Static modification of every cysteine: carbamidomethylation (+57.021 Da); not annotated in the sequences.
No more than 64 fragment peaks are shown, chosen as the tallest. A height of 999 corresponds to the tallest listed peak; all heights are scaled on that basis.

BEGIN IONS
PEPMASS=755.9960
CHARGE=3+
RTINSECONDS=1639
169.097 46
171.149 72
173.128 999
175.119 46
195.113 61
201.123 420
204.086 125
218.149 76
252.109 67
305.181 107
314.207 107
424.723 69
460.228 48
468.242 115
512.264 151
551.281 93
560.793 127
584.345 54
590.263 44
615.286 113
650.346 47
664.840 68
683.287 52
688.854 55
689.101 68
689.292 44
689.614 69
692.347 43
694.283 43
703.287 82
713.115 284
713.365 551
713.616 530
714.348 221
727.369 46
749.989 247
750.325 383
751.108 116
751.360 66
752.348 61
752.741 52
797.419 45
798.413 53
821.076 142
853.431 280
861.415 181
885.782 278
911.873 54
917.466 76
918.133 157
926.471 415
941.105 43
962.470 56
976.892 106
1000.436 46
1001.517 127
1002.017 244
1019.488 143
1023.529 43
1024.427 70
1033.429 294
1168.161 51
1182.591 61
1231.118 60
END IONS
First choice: TVLMNHCSGSCGTFVM(ox)YSAK
Conf.: high, 99%
Mass error: -1.1 ppm
Share of listed intensity explained: 46%
Cleavages seen: 12 of 19
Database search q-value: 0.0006
Precursor neutral mass: 2264.966 Da
Stretches of unproven order: T1-V2, M4-G9, A19-K20
Peak labels: 173.128 a2, 201.123 b2, 750.325 precursor-NH3+++, 1033.429 y18++, 749.989 precursor-H2O+++, 714.348 y6, 861.415 y7, 1019.488 y9, 468.242 y4, 615.286 y5, 305.181 y3, 314.207 b3, 976.892 y17++, 551.281 y5-CH4SO, 703.287 b13++, 218.149 y2, 1024.427 y18-H2O++, 252.109 int. NH, 962.470 y8, 650.346 y6-CH4SO, 1000.436 b9, 797.419 y7-CH4SO, 689.292 y18+++, 590.263 y10++, 694.283 b13-H2O++

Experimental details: The sample was digested using trypsin. Fragmentation method: HCD.